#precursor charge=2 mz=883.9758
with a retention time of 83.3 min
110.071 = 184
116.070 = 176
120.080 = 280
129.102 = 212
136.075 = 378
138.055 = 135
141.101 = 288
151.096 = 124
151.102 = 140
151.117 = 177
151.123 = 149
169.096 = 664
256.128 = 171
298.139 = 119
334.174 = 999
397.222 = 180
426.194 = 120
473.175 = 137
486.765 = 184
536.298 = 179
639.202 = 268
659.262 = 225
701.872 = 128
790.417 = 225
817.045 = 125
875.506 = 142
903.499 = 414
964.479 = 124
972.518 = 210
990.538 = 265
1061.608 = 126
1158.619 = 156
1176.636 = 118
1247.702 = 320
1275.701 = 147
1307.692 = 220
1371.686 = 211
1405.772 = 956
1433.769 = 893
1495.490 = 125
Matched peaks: y(3) at 334.17, b(8) at 790.42, b(9) at 903.50, b(10) at 990.54, b(12) at 1176.64, b(13) at 1275.70, b(15) at 1433.77, b(10)-H2O at 972.52, b(10)-H2O^2 at 486.77, b(11)-H2O^2 at 536.30, b(12)-H2O at 1158.62, a(9) at 875.51, a(13) at 1247.70, a(15) at 1405.77, internal SPA at 256.13, Imm-F at 120.08
Best hit: (ac)-AAPRPSPAISVSVSAPAF (0.90)
Modifications: acetylation on the N-terminus
Error: +0.4 ppm
Backbone bonds with an ion: 6 of 17
From protein: Zyxin (ZYX, Q15942)
Protein positions: 2-19

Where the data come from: Sample: Homo sapiens. Sample details: material: tumor tissue; clinical group: clear cell renal cell carcinoma; extract: HLA class II peptides (Tü39 and L243 immunoprecipitation). Prep note: protease digestion skipped. Peptides were fragmented with HCD and the spectra were recorded on LTQ Orbitrap.